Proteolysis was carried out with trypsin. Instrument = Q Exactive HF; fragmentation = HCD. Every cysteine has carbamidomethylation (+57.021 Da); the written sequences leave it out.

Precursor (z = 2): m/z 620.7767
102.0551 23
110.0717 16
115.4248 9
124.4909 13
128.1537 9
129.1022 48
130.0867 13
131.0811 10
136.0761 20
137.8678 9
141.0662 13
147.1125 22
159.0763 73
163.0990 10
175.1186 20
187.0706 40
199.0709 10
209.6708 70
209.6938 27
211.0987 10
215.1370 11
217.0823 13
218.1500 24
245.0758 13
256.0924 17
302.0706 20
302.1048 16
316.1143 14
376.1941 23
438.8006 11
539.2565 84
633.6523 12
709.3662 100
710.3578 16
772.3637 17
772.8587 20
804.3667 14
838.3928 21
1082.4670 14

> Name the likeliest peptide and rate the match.
#1 GTDEEGIYSNR	99%

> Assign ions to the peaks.
102.0551 (imm. E), 131.0811 (a2), 136.0761 (imm. Y), 141.0662 (b2-H2O), 159.0763 (b2), 175.1186 (y1), 187.0706 (int EG), 199.0709 (int TD-H2O), 217.0823 (int TD), 245.0758 (int DE), 256.0924 (b3-H2O), 316.1143 (int EEG), 376.1941 (y3), 539.2565 (y4), 709.3662 (y6), 1082.4670 (y9)